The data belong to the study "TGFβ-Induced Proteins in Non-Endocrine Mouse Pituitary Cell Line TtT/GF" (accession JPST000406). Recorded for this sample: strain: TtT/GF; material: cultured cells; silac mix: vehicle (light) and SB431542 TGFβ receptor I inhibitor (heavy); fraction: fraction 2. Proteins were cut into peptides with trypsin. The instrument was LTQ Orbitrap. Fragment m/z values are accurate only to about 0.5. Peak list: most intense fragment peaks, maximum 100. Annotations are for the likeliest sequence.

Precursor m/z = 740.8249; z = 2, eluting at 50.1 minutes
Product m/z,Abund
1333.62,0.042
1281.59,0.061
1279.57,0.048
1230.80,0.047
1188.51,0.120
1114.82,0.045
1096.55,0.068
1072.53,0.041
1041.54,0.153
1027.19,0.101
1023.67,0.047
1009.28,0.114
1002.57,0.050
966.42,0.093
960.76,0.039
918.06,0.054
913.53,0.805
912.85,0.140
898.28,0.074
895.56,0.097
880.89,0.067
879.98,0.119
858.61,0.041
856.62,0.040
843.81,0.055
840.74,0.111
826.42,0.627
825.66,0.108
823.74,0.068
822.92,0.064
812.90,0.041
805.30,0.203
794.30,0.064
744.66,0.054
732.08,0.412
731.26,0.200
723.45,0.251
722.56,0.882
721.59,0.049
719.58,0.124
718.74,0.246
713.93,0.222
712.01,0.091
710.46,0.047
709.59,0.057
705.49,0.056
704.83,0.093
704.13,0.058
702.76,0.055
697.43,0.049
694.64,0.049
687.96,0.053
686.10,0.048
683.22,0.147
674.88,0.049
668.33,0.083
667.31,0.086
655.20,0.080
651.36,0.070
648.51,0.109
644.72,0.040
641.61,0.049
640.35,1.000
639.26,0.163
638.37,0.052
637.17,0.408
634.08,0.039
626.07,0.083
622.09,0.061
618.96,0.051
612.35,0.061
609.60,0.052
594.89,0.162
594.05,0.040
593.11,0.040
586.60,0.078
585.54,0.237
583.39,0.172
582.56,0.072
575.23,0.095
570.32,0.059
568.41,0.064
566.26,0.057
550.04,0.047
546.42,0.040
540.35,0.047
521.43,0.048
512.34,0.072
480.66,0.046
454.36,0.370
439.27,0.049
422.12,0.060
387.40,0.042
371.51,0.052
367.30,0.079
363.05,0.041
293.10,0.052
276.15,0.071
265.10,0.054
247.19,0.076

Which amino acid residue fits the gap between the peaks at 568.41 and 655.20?
The residue matching the gap of 86.79 is serine (S), residue mass 87.03.

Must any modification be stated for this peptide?
Yes. Present: a heavy SILAC label on R12.

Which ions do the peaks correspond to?
- 265.10: a2
- 367.30: y3
- 422.12: b3-H2O
- 454.36: y4
- 540.35: a4
- 568.41: b4
- 583.39: y5
- 594.89: y10++
- 637.17: b5-H2O
- 640.35: y6
- 655.20: b5
- 732.08: precursor-H2O++
- 826.42: y7
- 898.28: b7
- 913.53: y8
- 1041.54: y9
- 1096.55: b9-H2O
- 1188.51: y10
- 1333.62: y11-H2O

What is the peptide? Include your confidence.
EYFQSWGESGER[+6.0201] (confidence 0.99)

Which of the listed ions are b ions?
b4, b5 and b7.

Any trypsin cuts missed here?
The peptide contains none.